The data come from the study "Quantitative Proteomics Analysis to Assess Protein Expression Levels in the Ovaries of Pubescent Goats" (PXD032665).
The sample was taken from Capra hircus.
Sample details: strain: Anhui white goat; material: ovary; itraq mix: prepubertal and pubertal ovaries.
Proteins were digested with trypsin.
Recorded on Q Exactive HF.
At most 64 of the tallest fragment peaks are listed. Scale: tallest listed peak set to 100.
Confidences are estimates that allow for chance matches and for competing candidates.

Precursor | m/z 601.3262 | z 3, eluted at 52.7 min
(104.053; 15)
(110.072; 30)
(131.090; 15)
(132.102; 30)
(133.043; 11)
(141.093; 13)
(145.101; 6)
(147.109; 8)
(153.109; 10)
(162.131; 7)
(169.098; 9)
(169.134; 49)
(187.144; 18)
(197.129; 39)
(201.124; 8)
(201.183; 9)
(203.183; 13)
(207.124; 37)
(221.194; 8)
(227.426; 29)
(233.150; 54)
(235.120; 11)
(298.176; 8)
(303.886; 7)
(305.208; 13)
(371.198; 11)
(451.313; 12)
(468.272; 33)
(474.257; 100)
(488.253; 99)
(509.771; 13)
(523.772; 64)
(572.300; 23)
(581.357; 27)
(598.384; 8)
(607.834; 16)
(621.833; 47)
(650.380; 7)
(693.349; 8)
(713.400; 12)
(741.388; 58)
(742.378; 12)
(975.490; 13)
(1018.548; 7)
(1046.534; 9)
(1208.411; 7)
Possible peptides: {"[iTRAQ8plex]-YIC[Carbamidomethyl]PHAPVMPVTL": 0.99}
PTMs: an iTRAQ 8-plex tag on the N-terminus and carbamidomethylation on C3
Precursor error: -0.3 ppm
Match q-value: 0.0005
Observed mass: 1800.957 Da
Residues whose order the peaks leave open: P4-H5, M9-V11
Annotated peaks:
  488.25 b5++
  523.77 b6++
  741.39 b3
  233.15 y2
  169.13 int(PV-CO)
  621.83 b8++
  197.13 int(PV)
  207.12 int(PH-CO)
  468.27 b1
  110.07 imm H
  132.10 y1
  581.36 b2
  572.30 b7++
  104.05 imm M
  975.49 b5
  713.40 a3
  133.04 imm C(cam)
  235.12 int(PH)
  169.10 int(AP)
  1046.53 b6
  298.18 int(PVT)
  201.12 int(VT)
  1018.55 a6